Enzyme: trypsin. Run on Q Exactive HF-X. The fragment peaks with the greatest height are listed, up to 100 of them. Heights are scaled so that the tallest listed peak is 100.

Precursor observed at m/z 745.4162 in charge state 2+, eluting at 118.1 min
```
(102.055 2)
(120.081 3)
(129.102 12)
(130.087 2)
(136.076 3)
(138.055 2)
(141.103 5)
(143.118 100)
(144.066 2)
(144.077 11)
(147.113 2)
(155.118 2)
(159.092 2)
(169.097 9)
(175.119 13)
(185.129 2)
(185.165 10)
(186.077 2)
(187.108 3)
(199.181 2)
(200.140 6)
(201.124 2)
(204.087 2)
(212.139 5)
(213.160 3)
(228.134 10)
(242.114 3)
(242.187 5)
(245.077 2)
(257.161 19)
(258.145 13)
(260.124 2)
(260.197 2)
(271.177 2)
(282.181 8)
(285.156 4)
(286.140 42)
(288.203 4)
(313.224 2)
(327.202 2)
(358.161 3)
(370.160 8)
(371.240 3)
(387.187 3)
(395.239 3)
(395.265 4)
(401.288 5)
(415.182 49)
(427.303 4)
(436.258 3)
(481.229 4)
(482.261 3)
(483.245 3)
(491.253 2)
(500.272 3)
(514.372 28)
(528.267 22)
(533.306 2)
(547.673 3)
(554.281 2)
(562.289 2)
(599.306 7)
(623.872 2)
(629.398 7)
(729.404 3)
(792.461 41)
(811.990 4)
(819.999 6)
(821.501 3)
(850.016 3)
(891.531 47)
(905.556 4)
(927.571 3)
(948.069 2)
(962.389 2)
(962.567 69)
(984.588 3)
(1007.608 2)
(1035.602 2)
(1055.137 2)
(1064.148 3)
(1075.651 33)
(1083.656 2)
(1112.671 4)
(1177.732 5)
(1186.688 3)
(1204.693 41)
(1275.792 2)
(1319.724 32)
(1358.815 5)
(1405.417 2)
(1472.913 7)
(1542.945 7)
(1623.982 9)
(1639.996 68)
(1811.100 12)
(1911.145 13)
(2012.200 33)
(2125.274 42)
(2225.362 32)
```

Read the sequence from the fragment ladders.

From precursor m/z 745.4162 and charge 2+, the neutral mass comes to 1488.818 Da.

y ladder (C-terminus first), start = water + proton (19.018):
y1 175.119: +156.101 = R
y2 288.203: +113.084 = L/I
y3 401.288: +113.085 = L/I
y4 514.372: +113.084 = L/I
y5 629.398: +115.026 = D
y6 792.461: +163.063 = Y
y7 891.531: +99.070 = V
y8 962.567: +71.036 = A
y9 1075.651: +113.084 = L/I
y10 1204.693: +129.042 = E
y11 1319.724: +115.031 = D
The gap from the last y ion to the whole peptide (MH+) is 170.10, which corresponds to L/I with the terminal +57.02

Start at 1.007 (a proton) and follow the b series from the N-terminus:
b2 286.140: +285.133 = a gap consistent with E + R, or V + W
b3 415.182: +129.042 = E
b4 528.267: +113.085 = L/I
b5 599.306: +71.039 = A

matched_peptide = [Carbamidomethyl]-LDELAVYDILIR; calculated_mass = 1488.819 Da. The ladders do not distinguish L from I.

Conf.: 85%
Assignments: 102.06 [imm(E)]; 136.08 [imm(Y)]; 143.12 [a1]; 175.12 [y1]; 185.13 [LA internal]; 245.08 [DE internal]; 258.15 [a2]; 271.18 [y2-NH3]; 286.14 [b2]; 288.20 [y2]; 358.16 [DEL internal]; 387.19 [a3]; 401.29 [y3]; 415.18 [b3]; 491.25 [VYDI internal]; 500.27 [a4]; 514.37 [y4]; 528.27 [b4]; 599.31 [b5]; 629.40 [y5]; 792.46 [y6]; 891.53 [y7]; 962.57 [y8]; 1075.65 [y9]; 1186.69 [y10-H2O]; 1204.69 [y10]; 1319.72 [y11]